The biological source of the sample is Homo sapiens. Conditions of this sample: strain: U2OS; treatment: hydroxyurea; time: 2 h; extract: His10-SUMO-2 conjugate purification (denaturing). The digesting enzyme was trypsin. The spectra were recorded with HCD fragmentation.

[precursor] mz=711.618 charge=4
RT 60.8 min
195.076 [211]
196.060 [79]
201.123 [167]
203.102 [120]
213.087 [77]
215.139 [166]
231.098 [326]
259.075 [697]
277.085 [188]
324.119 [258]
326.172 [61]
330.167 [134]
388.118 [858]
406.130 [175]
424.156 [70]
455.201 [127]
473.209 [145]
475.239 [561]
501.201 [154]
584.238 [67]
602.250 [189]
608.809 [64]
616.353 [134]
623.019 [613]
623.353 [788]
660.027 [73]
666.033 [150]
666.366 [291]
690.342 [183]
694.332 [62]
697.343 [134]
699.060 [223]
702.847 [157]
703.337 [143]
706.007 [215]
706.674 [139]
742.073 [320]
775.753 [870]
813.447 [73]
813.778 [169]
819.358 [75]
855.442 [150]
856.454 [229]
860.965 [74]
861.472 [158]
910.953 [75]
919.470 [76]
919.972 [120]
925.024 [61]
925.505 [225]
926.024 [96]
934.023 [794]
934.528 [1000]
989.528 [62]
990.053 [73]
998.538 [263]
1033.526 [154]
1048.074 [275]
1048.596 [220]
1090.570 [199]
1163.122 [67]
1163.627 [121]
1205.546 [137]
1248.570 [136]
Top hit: EM(+15.99)EITEVEPPGRLDSSTQDRLIALK (probable, 90%)
Chemical formula: C120H203N33O44S
Calculated mass: 2842.4382 Da
Intensity explained: 68%
Bonds covered: 8 of 24
Protein: Bromodomain-containing protein 7 (BRD7, Q9NPI1)
Peak annotations:
934.53 → y17²⁺ isotope
775.75 → y21³⁺
388.12 → b3-H2O
934.02 → y17²⁺
623.35 → y17³⁺ isotope
259.08 → b2-H2O
623.02 → y17³⁺
231.10 → int. TE
742.07 → y20³⁺
666.37 → y18³⁺ isotope
1048.07 → y19²⁺
998.54 → y18²⁺
856.45 → y23³⁺
925.51 → y17-NH3²⁺
699.06 → y19³⁺
602.25 → b5-H2O
277.09 → b2
406.13 → b3
813.78 → y22³⁺ isotope
215.14 → int. IT
501.20 → b4-H2O
666.03 → y18³⁺
330.17 → int. TEV
616.35 → y11²⁺
1163.63 → y21²⁺ isotope
203.10 → int. TE-CO
213.09 → b2-CH4SO
813.45 → y22³⁺
1163.12 → y21²⁺
989.53 → y18-H2O²⁺
326.17 → int. VEP
925.02 → y17-H2O²⁺